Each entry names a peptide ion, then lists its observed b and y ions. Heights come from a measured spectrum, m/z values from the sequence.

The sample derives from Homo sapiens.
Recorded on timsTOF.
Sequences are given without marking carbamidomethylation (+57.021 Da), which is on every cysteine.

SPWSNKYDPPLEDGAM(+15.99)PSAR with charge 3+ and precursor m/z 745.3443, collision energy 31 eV
BEGIN PEAKS
353.1711 [38.8] y7^2
371.1714 [33.8] b3
430.2408 [100.0] y4
458.2034 [19.9] b4
475.2058 [41.3] y9^2
489.7194 [14.9] b8^2
531.7479 [38.3] y10^2
538.2458 [45.8] b9^2
577.2762 [23.4] y5
580.2742 [69.6] y11^2
586.7722 [50.7] b10^2
628.8006 [66.7] y12^2
643.3142 [59.2] b11^2
648.3134 [28.9] y6
686.3141 [58.7] y13^2
700.3413 [23.9] b6
705.3348 [41.3] y7
707.8355 [70.7] b12^2
793.8597 [39.3] b14^2
820.3618 [29.3] y8
829.3783 [29.9] b15^2
863.4046 [20.9] b7
888.9147 [35.8] y16^2
902.8960 [41.8] b16^2
932.4307 [57.2] y17^2
949.4044 [25.9] y9
951.4224 [26.9] b17^2
978.4316 [27.9] b8
1025.4703 [20.9] y18^2
1062.4884 [20.9] y10
1075.4844 [39.3] b9
1159.5413 [17.4] y11
1256.5940 [19.9] y12
1285.6212 [17.4] b11
END PEAKS

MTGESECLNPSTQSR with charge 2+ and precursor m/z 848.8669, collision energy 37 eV
BEGIN PEAKS
390.2096 [47.9] y3
419.1595 [67.4] b4
491.2572 [69.2] y4
506.1915 [37.9] b5
578.2892 [19.5] y5
635.2341 [32.5] b6
675.3420 [100.0] y6
789.3849 [79.3] y7
795.2648 [78.7] b7
902.4690 [53.9] y8
908.3488 [65.1] b8
1022.3918 [23.7] b9
1062.4996 [63.9] y9
1191.5422 [23.1] y10
1278.5743 [25.4] y11
1435.5828 [38.5] b13
1464.6383 [34.3] y13
END PEAKS

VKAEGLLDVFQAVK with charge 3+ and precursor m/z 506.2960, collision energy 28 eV
BEGIN PEAKS
246.1812 [55.6] y2
317.2183 [27.5] y3
346.2105 [100.0] y6^2
356.2236 [28.2] b7^2
413.7371 [82.4] b8^2
445.2769 [32.4] y4
485.2718 [68.3] b5
592.3453 [70.4] y5
598.3559 [45.8] b6
691.4138 [42.3] y6
711.4399 [31.7] b7
806.4407 [46.5] y7
826.4669 [93.0] b8
919.5247 [31.7] y8
925.5353 [27.5] b9
1072.6038 [51.4] b10
END PEAKS